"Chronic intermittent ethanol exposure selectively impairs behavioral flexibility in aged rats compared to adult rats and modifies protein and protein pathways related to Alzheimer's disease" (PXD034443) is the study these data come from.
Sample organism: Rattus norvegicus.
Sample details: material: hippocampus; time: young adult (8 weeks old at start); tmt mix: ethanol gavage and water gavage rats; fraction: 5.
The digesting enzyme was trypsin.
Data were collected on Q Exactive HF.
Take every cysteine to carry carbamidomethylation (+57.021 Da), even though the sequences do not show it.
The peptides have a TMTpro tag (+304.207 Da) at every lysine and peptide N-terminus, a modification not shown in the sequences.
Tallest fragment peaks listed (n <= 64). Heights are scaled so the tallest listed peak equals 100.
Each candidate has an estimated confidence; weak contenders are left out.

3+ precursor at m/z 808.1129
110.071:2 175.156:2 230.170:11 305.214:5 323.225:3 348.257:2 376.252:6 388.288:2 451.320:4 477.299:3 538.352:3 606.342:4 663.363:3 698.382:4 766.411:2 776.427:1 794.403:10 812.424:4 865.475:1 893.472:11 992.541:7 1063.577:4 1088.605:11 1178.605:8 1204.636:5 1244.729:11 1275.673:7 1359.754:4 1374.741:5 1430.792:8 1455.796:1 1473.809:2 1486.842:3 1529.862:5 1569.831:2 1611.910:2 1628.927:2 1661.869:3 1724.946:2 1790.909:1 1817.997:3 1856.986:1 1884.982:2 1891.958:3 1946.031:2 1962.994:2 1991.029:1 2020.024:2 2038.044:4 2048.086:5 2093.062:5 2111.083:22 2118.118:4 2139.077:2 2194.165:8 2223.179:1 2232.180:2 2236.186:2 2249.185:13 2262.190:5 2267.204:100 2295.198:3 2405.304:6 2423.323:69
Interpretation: ATEGMVVADKNCSK (confidence 0.99)
Elemental formula: C84[13C]21H179N21[15N]6O32S2
Calculated monoisotopic mass: 2421.3178 Da
Precursor error: -0.4 ppm
Bond coverage: 13 of 13
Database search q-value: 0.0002
Precursor neutral mass: 2421.317 Da
Order not shown by the fragments: none
Peak identities: {"305.214": "cleaved tag", "348.257": "a1", "376.252": "b1", "451.320": "y1", "477.299": "b2", "538.352": "y2", "606.342": "b3", "663.363": "b4", "698.382": "y3", "766.411": "a5", "794.403": "b5", "812.424": "y4", "865.475": "a6", "893.472": "b6", "992.541": "b7", "1063.577": "b8", "1178.605": "b9", "1244.729": "y5", "1359.754": "y6", "1430.792": "y7", "1529.862": "y8", "1611.910": "y9-NH3", "1628.927": "y9", "1724.946": "b11", "1856.986": "a12", "1884.982": "b12", "1946.031": "y12"}